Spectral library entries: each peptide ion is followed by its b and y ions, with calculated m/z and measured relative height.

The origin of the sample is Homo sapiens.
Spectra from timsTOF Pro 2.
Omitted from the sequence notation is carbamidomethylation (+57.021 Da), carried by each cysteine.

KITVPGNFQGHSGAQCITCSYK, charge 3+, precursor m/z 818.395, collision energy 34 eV
[
442.302 | 49 (b4)
557.239 | 43 (y4)
590.317 | 91 (b11++)
658.286 | 32 (y5)
734.819 | 36 (y13++)
931.401 | 29 (y7)
1006.441 | 100 (y18++)
1106.499 | 69 (y20++)
1130.497 | 49 (y9)
1163.041 | 15 (y21++)
1187.518 | 61 (y10)
1274.550 | 48 (y11)
]

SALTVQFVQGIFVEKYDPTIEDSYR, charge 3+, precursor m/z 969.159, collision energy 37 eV
[
272.160 | 41 (b3)
373.208 | 53 (b4)
425.214 | 19 (y3)
472.277 | 38 (b5)
490.738 | 30 (y8++)
540.241 | 18 (y4)
600.335 | 21 (b6)
669.284 | 31 (y5)
693.830 | 51 (y11++)
747.404 | 51 (b7)
758.352 | 27 (y12++)
782.368 | 74 (y6)
807.886 | 65 (y13++)
846.472 | 61 (b8)
881.420 | 60 (y14++)
963.504 | 73 (b17++)
966.473 | 46 (y16++)
974.531 | 18 (b9)
980.468 | 53 (y8)
1030.502 | 39 (y17++)
1062.554 | 64 (b19++)
1080.036 | 43 (y18++)
1095.495 | 36 (y9)
1144.636 | 20 (b11)
1153.571 | 100 (y19++)
1217.600 | 44 (y20++)
1241.131 | 58 (b22++)
1258.559 | 9 (y10)
1267.134 | 32 (y21++)
1291.704 | 17 (b12)
1317.658 | 11 (y22++)
]

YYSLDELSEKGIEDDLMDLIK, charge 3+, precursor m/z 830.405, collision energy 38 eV
[
327.134 | 47 (b2)
373.281 | 14 (y3)
527.250 | 38 (b4)
546.268 | 10 (y9++)
602.810 | 79 (y10++)
695.368 | 12 (y12++)
732.432 | 14 (y6)
803.406 | 48 (y14++)
924.469 | 25 (y16++)
962.486 | 35 (y8)
981.982 | 82 (y17++)
1038.525 | 100 (y18++)
1082.041 | 59 (y19++)
1163.572 | 52 (y20++)
1261.634 | 12 (y11)
1605.804 | 23 (y14)
]

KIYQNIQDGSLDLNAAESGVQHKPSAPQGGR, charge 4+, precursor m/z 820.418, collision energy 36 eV
[
324.179 | 27 (b5++)
380.721 | 53 (b6++)
405.250 | 22 (b3)
444.751 | 50 (b7++)
449.249 | 50 (y9++)
514.273 | 28 (y5)
517.778 | 13 (y10++)
530.775 | 40 (b9++)
533.308 | 9 (b4)
574.291 | 44 (b10++)
581.807 | 46 (y11++)
630.833 | 14 (b11++)
631.342 | 24 (y12++)
647.351 | 40 (b5)
659.852 | 31 (y13++)
672.342 | 13 (y7)
688.346 | 90 (b12++)
703.368 | 22 (y14++)
744.888 | 66 (b13++)
760.435 | 59 (b6)
767.890 | 10 (y15++)
769.395 | 58 (y8)
801.910 | 25 (b14++)
803.408 | 67 (y16++)
837.428 | 23 (b15++)
838.927 | 42 (y17++)
888.494 | 44 (b7)
895.948 | 100 (y18++)
897.490 | 23 (y9)
937.468 | 25 (b17++)
952.490 | 38 (y19++)
1003.521 | 47 (b8)
1010.004 | 50 (y20++)
1060.542 | 31 (b9)
1110.062 | 75 (y22++)
1138.573 | 11 (y23++)
1147.574 | 38 (b10)
1162.608 | 21 (y11)
1196.086 | 26 (y24++)
1260.658 | 28 (b11)
1261.676 | 71 (y12)
1375.685 | 30 (b12)
]

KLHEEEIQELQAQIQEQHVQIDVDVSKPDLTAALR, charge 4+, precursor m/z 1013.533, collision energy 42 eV
[
359.240 | 11 (y3)
379.245 | 75 (b3)
383.690 | 57 (b6++)
428.748 | 13 (y8++)
430.277 | 23 (y4)
492.795 | 41 (y9++)
508.288 | 31 (b4)
531.325 | 60 (y5)
536.311 | 66 (y10++)
568.783 | 84 (b9++)
585.846 | 23 (y11++)
625.325 | 43 (b10++)
637.330 | 72 (b5)
644.409 | 42 (y6)
689.354 | 11 (b11++)
692.893 | 75 (y13++)
724.873 | 23 (b12++)
759.436 | 29 (y7)
766.373 | 37 (b6)
788.902 | 95 (b13++)
856.489 | 100 (y8)
879.457 | 29 (b7)
909.473 | 11 (b15++)
984.584 | 11 (y9)
989.042 | 28 (y18++)
1007.516 | 11 (b8)
1053.071 | 48 (y19++)
1071.616 | 39 (y10)
1106.553 | 45 (b18++)
1117.592 | 16 (y20++)
1136.558 | 23 (b9)
1181.622 | 62 (y21++)
1220.117 | 82 (b20++)
1238.164 | 47 (y22++)
1249.642 | 27 (b10)
1276.659 | 45 (b21++)
1302.193 | 11 (y23++)
1334.172 | 13 (b22++)
1337.712 | 66 (y24++)
1384.779 | 13 (y13)
1401.741 | 67 (y25++)
1441.220 | 27 (b24++)
1448.738 | 11 (b12)
1490.754 | 44 (b25++)
1534.270 | 45 (b26++)
1576.797 | 11 (b13)
1612.891 | 13 (y15)
]

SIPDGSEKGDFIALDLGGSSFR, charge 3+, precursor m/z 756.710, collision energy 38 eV
[
470.225 | 10 (b5)
476.248 | 30 (y9++)
496.251 | 39 (y4)
553.273 | 39 (y5)
610.294 | 100 (y6)
723.378 | 56 (y7)
838.405 | 57 (y8)
871.416 | 10 (b9)
951.489 | 22 (y9)
1022.527 | 59 (y10)
1034.503 | 40 (y20++)
1047.505 | 9 (b21++)
1430.716 | 10 (b14)
]